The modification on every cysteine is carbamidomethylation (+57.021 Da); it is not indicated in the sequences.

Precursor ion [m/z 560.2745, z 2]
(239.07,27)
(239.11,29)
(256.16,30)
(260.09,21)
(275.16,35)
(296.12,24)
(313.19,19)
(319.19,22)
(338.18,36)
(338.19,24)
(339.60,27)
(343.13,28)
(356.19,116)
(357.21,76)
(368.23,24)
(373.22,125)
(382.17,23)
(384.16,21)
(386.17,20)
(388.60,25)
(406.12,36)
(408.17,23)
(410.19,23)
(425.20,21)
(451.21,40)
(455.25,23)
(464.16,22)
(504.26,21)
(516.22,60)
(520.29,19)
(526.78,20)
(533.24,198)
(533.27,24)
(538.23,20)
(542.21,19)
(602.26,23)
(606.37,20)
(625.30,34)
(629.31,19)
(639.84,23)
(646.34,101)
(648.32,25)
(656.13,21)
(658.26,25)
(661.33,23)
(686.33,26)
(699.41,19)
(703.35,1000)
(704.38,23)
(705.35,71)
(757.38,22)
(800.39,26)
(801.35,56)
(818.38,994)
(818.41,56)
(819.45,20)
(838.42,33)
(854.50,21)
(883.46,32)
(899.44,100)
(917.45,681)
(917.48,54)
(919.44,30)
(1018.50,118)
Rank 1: TTVDGLCPTR
Chance of being right: 99%
Elemental formula: C45H78N14O17S
Precursor error: -4.1 ppm
Explained intensity: 72%
Bond coverage: 7 of 9
Stretches of unproven order: P8-R10
Peak annotations: y3-NH3+ (356.19); y3+ (373.22); y4-NH3+ (516.22); y4+ (533.24); y5-NH3+ (629.31); y5+ (646.34); y6-NH3+ (686.33); y6+ (703.35); y7-NH3+ (801.35); y7+ (818.38); y8-H2O+ (899.44); y8+ (917.45); y9+ (1018.50)

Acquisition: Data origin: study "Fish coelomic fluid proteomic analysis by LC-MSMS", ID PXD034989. For digestion, trypsin was used. Instrument | timsTOF Pro.